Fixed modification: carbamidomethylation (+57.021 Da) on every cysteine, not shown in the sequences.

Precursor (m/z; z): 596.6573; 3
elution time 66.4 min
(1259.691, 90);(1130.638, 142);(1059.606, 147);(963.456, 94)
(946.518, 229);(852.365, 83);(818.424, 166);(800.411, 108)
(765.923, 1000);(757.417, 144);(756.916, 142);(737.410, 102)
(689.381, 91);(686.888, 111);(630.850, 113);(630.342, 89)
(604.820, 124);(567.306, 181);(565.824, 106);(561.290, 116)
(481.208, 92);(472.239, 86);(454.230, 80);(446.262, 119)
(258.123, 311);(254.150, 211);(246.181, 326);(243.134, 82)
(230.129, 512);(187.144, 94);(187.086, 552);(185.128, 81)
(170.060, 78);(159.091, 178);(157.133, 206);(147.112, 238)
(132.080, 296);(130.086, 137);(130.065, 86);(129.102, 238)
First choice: AWGTIEALKEKDEAVK
Chance of being right: 99%
Formula: C80H130N20O26
Theoretical neutral mass: 1786.9465 Da
Error: +2.0 ppm
Matched intensity: 72%
Protein: Small ribosomal subunit protein bS1 (rpsA, P9WH43)
Location: 112-127
Neutral mass: 1786.950 Da
Fragment ions: 765.923 (y14++); 230.129 (a2); 246.181 (y2); 258.123 (b2); 129.102 (y1-H2O); 147.112 (y1); 946.518 (y8); 157.133 (AL-CO internal); 159.091 (W immonium); 818.424 (y7); 1059.606 (y9); 757.417 (y14-NH3++); 1130.638 (y10); 756.916 (y14-H2O++); 130.086 (y1-NH3); 446.262 (y4); 561.290 (y5); 630.850 (y11++ 13C); 686.888 (y12++); 800.411 (y7-H2O); 565.824 (y10++); 737.410 (y13++); 689.381 (y6); 1259.691 (y11); 630.342 (y11++); 243.134 (IE internal); 185.128 (AL internal)

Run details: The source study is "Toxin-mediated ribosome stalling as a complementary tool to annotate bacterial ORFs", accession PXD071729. This one is from Mycobacterium tuberculosis H37Rv. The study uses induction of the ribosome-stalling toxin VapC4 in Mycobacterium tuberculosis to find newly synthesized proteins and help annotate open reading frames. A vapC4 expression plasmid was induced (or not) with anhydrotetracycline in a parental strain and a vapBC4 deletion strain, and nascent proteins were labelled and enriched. Digestion of the proteins employed trypsin. Instrument | Orbitrap Eclipse.